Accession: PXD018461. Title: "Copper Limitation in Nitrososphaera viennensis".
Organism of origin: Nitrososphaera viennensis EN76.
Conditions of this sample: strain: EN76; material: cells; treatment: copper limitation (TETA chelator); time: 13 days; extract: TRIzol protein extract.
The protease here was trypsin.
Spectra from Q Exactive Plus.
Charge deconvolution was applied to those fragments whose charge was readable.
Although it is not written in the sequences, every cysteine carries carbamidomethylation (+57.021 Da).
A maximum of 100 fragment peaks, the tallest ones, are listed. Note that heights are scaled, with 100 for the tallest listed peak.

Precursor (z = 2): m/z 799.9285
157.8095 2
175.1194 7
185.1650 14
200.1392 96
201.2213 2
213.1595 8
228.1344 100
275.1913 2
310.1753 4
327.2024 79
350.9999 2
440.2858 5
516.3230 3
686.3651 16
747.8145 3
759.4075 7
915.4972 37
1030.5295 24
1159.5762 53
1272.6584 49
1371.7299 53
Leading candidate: NIVIEDGVNENKVR
Reliability: very strong, 99%
Mods: none
Precursor mass error: +0.0 ppm
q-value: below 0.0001
Protein: Uncharacterized protein (NVIE_000760, A0A060HBV5)
Residues: 100-113
Protein's organism: Nitrososphaera viennensis
Observed mass: 1597.842 Da
Residues the ladder does not order: N1-I2, G7-V8, N9-E10, N11-V13
Assignments:
175.12	y_1
185.17	internal IV-CO
200.14	a_2
213.16	internal IV
228.13	b_2
310.18	b_3-NH3
327.20	b_3
440.29	b_4
516.32	y_4
686.37	y_12²⁺
759.41	y_6
915.50	y_8
1030.53	y_9
1159.58	y_10
1272.66	y_11
1371.73	y_12